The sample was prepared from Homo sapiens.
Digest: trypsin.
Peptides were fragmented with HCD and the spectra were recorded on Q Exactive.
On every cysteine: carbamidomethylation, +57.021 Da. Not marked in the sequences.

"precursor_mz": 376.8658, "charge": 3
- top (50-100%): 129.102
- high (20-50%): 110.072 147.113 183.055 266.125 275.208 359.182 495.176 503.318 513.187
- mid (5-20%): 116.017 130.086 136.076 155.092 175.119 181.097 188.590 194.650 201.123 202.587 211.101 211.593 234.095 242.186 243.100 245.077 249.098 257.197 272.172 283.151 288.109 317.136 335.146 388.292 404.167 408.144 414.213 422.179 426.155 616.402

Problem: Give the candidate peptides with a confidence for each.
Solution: HQCSIDLKK
Confidence: firm

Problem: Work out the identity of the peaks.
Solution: y1-H2O at 129.102; Imm-H at 110.072; y4 at 503.318; b4 at 513.187; b2 at 266.125; y1 at 147.113; y2 at 275.208; b4-H2O at 495.176; y1-NH3 at 130.086; y3 at 388.292; b3 at 426.155; y3++ at 194.650; b2-NH3 at 249.098; int(SI) at 201.123; int(LK) at 242.186; b3-H2O at 408.144; y5 at 616.402; y2-H2O at 257.197

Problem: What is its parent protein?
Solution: Protein DDI1 homolog 1 (DDI1, Q8WTU0), residues 338 to 346 (other genes whose proteins hold it: 1).

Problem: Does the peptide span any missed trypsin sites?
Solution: Uncut after K8; total 1.

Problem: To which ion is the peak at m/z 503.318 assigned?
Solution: The ion at m/z 503.318 is y4, corresponding to the last 4 residues (DLKK), charge 1+.

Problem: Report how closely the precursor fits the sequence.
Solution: Calculated m/z: 376.8659; error: -0.1 ppm.